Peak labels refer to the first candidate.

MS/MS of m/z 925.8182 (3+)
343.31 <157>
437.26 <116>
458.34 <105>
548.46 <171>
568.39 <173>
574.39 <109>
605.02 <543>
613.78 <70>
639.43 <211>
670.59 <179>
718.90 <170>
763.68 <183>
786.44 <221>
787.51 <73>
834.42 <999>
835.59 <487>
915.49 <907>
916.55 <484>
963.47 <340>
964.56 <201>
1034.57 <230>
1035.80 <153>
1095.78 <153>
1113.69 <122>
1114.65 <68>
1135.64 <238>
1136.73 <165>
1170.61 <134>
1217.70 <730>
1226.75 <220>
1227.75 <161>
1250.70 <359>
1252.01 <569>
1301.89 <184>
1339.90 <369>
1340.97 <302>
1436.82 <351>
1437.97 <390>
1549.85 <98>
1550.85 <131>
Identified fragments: 343.31 b1+ | 437.26 y3+ | 458.34 b7++ | 568.39 b4+ | 574.39 y4+ | 613.78 b10++ | 639.43 b5+ | 670.59 b11++ | 718.90 y11++ | 763.68 b12++ | 786.44 b6+ | 787.51 b6+ 13C | 834.42 y6+ | 835.59 y6+ 13C | 915.49 b7+ | 916.55 b7+ 13C | 963.47 y7+ | 964.56 y7+ 13C | 1034.57 y8+ | 1095.78 y18-H2O++ or b9-H2O+ | 1113.69 b9+ | 1114.65 b9+ 13C | 1135.64 y9+ | 1136.73 y9+ 13C | 1226.75 b10+ | 1227.75 b10+ 13C | 1250.70 y10+ | 1252.01 b20++ | 1339.90 b11+ | 1340.97 b11+ 13C | 1436.82 y11+ | 1437.97 y11+ 13C | 1549.85 y12+
ID: (tmt)-LPAGAFEPTLLWDTAEPYHYVR (99%)
PTMs: a TMT 6/10/11-plex tag on the N-terminus
Chemical formula: C129[13C]4H192N29[15N]O35
Error: +2.0 ppm
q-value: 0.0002
Protein match: FAD-dependent oxidoreductase (PAPYR_1887, A0ABQ8UW21)
Location: 457-478
Taxon: Paratrimastix pyriformis
Order not shown by the fragments: P2-G4, P8-T9, P17-Y18, V21-R22

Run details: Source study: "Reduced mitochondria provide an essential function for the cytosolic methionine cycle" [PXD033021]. The analysed material came from Paratrimastix pyriformis. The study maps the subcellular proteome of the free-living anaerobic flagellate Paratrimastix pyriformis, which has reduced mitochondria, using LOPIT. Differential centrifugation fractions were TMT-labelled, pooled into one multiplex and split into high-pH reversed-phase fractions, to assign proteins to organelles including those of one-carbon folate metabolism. Sample details: material: cells; tmt channels: differential centrifugation subcellular fractions (LOPIT). The digestion used trypsin. Measured on Orbitrap Fusion (CID). Fragment tolerance: 0.5 m/z.